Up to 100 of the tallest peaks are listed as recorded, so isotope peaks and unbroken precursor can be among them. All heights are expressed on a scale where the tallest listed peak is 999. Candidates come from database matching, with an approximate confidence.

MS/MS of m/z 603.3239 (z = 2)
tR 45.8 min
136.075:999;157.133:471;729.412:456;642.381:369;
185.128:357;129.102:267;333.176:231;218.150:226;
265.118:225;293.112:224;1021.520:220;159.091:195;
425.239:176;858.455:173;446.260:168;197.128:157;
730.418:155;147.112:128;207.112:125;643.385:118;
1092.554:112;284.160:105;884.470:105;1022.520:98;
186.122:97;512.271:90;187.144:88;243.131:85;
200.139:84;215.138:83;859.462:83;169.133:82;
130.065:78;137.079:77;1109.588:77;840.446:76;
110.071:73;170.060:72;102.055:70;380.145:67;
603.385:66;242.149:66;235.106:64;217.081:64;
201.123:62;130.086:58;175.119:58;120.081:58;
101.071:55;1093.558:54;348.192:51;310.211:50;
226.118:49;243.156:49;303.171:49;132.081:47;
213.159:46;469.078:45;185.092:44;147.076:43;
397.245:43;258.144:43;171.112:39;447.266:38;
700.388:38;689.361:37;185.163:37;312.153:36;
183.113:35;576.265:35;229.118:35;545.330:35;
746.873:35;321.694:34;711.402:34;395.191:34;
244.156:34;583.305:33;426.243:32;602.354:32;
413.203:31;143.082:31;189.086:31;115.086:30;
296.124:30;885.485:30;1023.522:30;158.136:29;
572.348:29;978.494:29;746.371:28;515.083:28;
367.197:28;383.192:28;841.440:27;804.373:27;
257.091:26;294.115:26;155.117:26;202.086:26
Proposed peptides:
- LAYESPVIDAK (prob. 99%)
Matched intensity: 74%
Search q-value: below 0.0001
Species: Drosophila melanogaster
Measured neutral mass: 1204.633 Da
Stretches of unproven order: none
Marked peaks: 102.055: immonium E; 129.102: y1-H2O; 130.086: y1-NH3; 136.075: immonium Y; 137.079: immonium Y M+1; 147.112: y1; 157.133: a2; 158.136: a2 M+1; 169.133: internal-PV-CO; 185.092: internal-SP; 185.128: b2; 185.163: internal-VI-CO; 189.086: internal-ES-CO; 197.128: internal-PV; 200.139: y2-H2O; 201.123: y2-NH3; 207.112: internal-AY-CO; 213.159: internal-VI; 217.081: internal-ES; 218.150: y2; 229.118: internal-ID; 235.106: internal-AY; 265.118: internal-YE-CO; 284.160: internal-SPV; 293.112: internal-YE; 294.115: internal-YE M+1; 310.211: internal-PVI; 321.694: y6++; 333.176: y3; 348.192: b3; 380.145: internal-YES; 397.245: internal-SPVI; 413.203: internal-ESPV; 425.239: internal-PVID; 426.243: internal-PVID M+1; 446.260: y4; 447.266: y4 M+1; 545.330: y5; 642.381: y6; 643.385: y6 M+1; 711.402: y7-H2O; 729.412: y7; 730.418: y7 M+1; 840.446: y8-H2O; 858.455: y8; 859.462: y8 M+1; 1021.520: y9; 1022.520: y9 M+1; 1023.522: y9 M+2; 1092.554: y10; 1093.558: y10 M+1

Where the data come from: Source organism: Drosophila melanogaster. Digest: trypsin. Fragmentation: HCD; instrument: Q Exactive.